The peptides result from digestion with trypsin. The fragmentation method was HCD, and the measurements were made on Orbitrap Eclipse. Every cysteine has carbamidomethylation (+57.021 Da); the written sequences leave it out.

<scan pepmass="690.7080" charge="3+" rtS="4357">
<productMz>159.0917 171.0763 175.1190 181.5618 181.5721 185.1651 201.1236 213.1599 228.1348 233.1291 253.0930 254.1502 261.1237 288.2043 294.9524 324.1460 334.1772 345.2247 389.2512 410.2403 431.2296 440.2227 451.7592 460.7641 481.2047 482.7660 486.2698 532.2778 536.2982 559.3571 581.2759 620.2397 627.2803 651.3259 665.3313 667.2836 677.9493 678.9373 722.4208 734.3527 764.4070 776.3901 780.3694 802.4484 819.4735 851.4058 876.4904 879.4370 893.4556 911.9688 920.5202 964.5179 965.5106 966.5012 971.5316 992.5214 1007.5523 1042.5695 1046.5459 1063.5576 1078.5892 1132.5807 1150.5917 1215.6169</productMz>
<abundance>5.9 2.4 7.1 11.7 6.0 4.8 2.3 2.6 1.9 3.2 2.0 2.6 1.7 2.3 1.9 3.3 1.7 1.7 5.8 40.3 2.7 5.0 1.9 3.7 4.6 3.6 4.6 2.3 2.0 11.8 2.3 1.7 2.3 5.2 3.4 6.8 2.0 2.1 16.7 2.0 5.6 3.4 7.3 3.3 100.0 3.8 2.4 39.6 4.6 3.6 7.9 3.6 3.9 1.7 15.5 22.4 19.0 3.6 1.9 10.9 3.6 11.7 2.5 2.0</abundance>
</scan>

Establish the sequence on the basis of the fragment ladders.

The precursor appears at m/z 690.7080 with charge 3+; its neutral mass is 2069.102 Da.

The y-ion series, read from the C-terminus, with a start of 19.018 (water plus a proton):
y1 175.1190: +156.1012 = R
y2 288.2043: +113.0853 = L/I
y3 389.2512: +101.0469 = T
y ion 559.3571: +170.1059 = tentatively A + V, or G + L/I, order unknown
y ion 722.4208: +163.0637 = Y
y ion 819.4735: +97.0527 = P
y ion 920.5202: +101.0467 = T
y ion 1007.5523: +87.0321 = S
y ion 1078.5892: +71.0369 = A
Difference between MH+ and the last y ion: 991.52 = a gap, left open

b ladder as read from the N-terminus, with a proton (1.007) as the base:
b2 213.1599: +212.1526 = tentatively L/I + V, order unknown
b4 536.2982: +323.1383 = tentatively H + W, order unknown
b5 651.3259: +115.0277 = D
b6 764.4070: +113.0811 = L/I
b7 879.4370: +115.0300 = D
b8 992.5214: +113.0844 = L/I
b9 1063.5576: +71.0362 = A
b10 1150.5917: +87.0341 = S

Combined: [212.1526 Da][323.1383 Da]DLDLASTPY[170.1059 Da]TLR. These steps give only the mass of each gap. Any L could be I.

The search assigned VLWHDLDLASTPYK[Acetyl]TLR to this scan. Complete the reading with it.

The gap of 212.1526 is VL, calculated 212.152.
The gap of 323.1383 is WH, calculated 323.138.
The gap of 170.1059 is K[Acetyl], calculated 170.106.
Total: 2069.095 Da calculated, 2069.102 Da from the precursor.

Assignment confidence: high, 99%
What each peak is: [(159.0917, "immonium W"), (175.1190, "y1"), (185.1651, "a2"), (213.1599, "b2"), (233.1291, "int. PY-CO"), (253.0930, "int. HD"), (261.1237, "int. PY"), (288.2043, "y2"), (324.1460, "int. WH"), (334.1772, "int. YK[Acetyl]"), (389.2512, "y3"), (410.2403, "y6^2+"), (431.2296, "int. PYK[Acetyl]"), (440.2227, "b7^2+"), (451.7592, "y7-H2O^2+"), (460.7641, "y7^2+"), (481.2047, "int. HDLD"), (532.2778, "b9^2+"), (536.2982, "b4"), (559.3571, "y4"), (651.3259, "b5"), (722.4208, "y5"), (764.4070, "b6"), (802.4484, "y6-NH3"), (819.4735, "y6"), (879.4370, "b7"), (920.5202, "y7"), (992.5214, "b8"), (1007.5523, "y8"), (1063.5576, "b9"), (1078.5892, "y9"), (1132.5807, "b10-H2O"), (1150.5917, "b10")]